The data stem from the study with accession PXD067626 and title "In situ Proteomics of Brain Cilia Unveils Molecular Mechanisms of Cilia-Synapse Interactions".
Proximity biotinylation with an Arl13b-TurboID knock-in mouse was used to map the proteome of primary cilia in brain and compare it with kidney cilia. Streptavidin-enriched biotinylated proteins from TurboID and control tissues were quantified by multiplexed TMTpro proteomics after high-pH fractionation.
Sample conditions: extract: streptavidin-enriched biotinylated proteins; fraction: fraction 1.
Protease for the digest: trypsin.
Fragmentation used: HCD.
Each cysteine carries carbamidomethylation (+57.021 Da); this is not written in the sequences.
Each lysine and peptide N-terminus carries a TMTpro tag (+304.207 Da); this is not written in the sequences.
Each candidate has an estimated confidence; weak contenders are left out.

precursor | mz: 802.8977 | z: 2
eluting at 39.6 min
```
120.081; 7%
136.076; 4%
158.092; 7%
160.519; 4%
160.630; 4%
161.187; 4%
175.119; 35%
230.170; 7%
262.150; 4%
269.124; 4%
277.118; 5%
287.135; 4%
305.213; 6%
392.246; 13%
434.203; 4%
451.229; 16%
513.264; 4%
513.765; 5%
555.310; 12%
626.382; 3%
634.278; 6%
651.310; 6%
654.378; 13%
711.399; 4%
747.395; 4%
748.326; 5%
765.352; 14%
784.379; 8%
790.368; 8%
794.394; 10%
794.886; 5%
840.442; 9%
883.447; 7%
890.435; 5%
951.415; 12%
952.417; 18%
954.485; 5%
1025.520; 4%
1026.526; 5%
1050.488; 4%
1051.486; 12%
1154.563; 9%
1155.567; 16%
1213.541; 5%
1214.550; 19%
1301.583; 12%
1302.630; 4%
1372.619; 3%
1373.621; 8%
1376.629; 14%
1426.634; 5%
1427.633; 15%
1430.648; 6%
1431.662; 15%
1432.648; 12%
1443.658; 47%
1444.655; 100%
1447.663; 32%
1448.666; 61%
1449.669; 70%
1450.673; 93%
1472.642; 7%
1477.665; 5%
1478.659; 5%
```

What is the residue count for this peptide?
Residues: 11.

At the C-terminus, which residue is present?
Arginine (R)

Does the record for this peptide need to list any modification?
No modification to report.

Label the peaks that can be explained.
175.12 y1 +R, 451.23 y3 +FE, 651.31 y5 +AE, 765.35 y6 +N, 951.42 y8 +GE, 1050.49 y9 +V, 1213.54 y10 +Y, 392.25 b1 +S, 555.31 b2 +Y, 654.38 b3 +V, 711.40 b4 +G, 840.44 b5 +E, 954.49 b6 +N, 1025.52 b7 +A, 1154.56 b8 +E, 158.09 y1-NH3, 287.14 y2-NH3, 434.20 y3-NH3, 634.28 y5-NH3, 748.33 y6-NH3, 626.38 a3, 120.08 F immonium, 136.08 Y immonium, 305.21 intact tag

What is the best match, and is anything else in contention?
SYVGENAEFER
Probability: 99%

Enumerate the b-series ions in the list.
b1, b2, b3, b4, b5, b6, b7 and b8.

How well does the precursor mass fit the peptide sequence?
Expected m/z 802.8974; deviation +0.3 ppm.

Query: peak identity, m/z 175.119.
For m/z 175.119, the assignment is y1: the last residue (R), charge 1+.

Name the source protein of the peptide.
Succinyl-CoA:3-ketoacid coenzyme A transferase 1, mitochondrial (Oxct1, Q9D0K2), residues 114 to 124.